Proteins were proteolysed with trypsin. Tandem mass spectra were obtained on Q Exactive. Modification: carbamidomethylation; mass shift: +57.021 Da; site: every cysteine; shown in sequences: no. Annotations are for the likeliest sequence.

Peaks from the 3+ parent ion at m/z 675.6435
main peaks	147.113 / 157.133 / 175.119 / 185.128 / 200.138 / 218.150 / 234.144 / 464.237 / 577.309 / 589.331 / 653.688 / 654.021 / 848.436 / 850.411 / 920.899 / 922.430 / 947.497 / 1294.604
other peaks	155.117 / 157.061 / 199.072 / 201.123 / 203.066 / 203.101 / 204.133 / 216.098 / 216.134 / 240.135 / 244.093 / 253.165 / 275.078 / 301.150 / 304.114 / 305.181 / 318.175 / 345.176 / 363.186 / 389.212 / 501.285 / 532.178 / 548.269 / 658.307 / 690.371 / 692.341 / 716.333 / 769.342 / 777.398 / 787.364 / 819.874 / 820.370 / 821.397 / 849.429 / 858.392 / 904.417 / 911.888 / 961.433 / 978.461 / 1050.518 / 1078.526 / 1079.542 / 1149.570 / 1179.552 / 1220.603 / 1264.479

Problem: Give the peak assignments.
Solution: 147.113 = y1, 234.144 = y2, 363.186 = y3, 464.237 = y4, 577.309 = y5, 692.341 = y6, 821.397 = y7, 922.430 = y8, 1050.518 = y9, 1179.552 = y10, 1294.604 = y11, 769.342 = y13(2+), 819.874 = y14(2+), 920.899 = y16(2+), 185.128 = b2, 216.134 = y2-H2O, 345.176 = y3-H2O, 904.417 = y8-H2O, 911.888 = y16-H2O(2+), 157.133 = a2, 201.123 = int(IS), 203.066 = int(SD), 216.098 = int(TN), 244.093 = int(NE), 304.114 = int(SDT), 820.370 = y14(2+)+i

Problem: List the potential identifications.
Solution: AISDTNEDEKTEDITESK
Match probability: 99%
Runners-up: none